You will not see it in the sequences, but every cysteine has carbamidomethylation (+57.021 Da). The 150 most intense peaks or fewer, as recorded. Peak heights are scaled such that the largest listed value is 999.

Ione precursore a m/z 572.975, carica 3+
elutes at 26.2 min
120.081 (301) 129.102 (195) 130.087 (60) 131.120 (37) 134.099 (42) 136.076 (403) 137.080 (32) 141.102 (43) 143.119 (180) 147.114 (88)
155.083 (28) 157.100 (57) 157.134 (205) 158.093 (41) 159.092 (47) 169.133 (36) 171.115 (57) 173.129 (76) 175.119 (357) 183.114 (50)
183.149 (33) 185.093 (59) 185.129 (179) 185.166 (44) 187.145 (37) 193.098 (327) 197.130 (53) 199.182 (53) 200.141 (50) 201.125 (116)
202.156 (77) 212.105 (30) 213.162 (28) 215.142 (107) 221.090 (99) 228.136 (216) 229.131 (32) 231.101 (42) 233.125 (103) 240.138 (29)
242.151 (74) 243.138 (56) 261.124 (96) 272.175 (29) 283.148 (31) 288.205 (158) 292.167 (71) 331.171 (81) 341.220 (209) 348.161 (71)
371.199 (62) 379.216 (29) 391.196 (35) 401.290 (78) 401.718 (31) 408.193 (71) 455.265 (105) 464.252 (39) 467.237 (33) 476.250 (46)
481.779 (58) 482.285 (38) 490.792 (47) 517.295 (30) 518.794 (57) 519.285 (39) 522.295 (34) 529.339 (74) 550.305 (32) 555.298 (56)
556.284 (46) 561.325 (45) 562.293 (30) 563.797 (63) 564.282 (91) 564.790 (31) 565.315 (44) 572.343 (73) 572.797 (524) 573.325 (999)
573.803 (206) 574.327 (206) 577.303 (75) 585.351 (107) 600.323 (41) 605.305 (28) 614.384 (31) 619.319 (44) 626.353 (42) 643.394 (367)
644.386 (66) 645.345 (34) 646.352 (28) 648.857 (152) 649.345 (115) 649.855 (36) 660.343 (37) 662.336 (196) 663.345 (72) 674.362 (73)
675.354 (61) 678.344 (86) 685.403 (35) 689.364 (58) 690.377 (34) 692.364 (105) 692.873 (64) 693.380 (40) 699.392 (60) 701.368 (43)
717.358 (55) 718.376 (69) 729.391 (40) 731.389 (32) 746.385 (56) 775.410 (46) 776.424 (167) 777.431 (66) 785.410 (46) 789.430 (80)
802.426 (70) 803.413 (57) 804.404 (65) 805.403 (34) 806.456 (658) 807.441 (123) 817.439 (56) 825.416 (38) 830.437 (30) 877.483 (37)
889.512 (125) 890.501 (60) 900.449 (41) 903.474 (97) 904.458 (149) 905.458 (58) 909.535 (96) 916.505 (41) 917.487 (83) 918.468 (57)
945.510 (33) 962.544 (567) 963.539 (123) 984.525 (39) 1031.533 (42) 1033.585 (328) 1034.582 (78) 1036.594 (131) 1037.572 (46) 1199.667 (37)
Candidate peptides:
- GYISPYFINTSK[Methyl]GQK [70%]
What each peak is:
| m/z | ion |
|---|---|
| 120.08 | Imm-F |
| 129.10 | y1-H2O |
| 130.09 | y1-NH3 |
| 136.08 | Imm-Y |
| 137.08 | Imm-Y+i |
| 147.11 | y1 |
| 193.10 | a2 |
| 221.09 | b2 |
| 518.79 | y9²⁺ |
| 561.33 | y5 |
| 600.32 | y10²⁺ |
| 645.35 | y6-NH3 |
| 646.35 | y6-NH3+i |
| 648.86 | y11²⁺ |
| 692.36 | y12²⁺ |
| 776.42 | y7 |
| 777.43 | y7+i |
| 830.44 | y14²⁺ |
| 889.51 | y8 |
| 1036.59 | y9 |

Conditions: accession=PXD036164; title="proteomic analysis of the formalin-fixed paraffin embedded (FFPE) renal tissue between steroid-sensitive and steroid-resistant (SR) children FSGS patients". Organism: Homo sapiens. The sample: material: kidney biopsy, formalin-fixed paraffin-embedded; clinical group: focal segmental glomerulosclerosis (children). Cleavage enzyme: trypsin. The mass spectrometer used was Q Exactive HF, with HCD as the fragmentation method.